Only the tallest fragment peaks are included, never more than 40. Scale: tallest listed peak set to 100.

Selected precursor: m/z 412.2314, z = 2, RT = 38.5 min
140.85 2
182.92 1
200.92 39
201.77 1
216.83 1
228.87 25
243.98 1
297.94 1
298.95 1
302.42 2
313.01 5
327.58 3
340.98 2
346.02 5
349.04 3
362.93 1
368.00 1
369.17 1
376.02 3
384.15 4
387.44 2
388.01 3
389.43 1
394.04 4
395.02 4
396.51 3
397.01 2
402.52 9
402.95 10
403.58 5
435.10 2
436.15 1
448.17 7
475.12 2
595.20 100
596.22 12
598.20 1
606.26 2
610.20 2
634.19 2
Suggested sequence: DIFVTTK
Confidence: more likely than not, 70%
Other contenders: none in contention
Fragment annotation:
- 200.92: a2
- 228.87: b2
- 349.04: y3
- 376.02: b3
- 402.95: prec-H2O 2+
- 448.17: y4
- 475.12: b4
- 595.20: y5
- 596.22: y5 isotope

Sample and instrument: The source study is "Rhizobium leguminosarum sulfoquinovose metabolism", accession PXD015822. This sample is of Rhizobium cf. leguminosarum origin. Sample conditions: material: whole cell lysate; treatment: sulfoquinovose. Digestion was done with trypsin. Spectra were acquired by CID fragmentation; the instrument was LTQ Orbitrap Elite. Fragment tolerance: 0.5 m/z.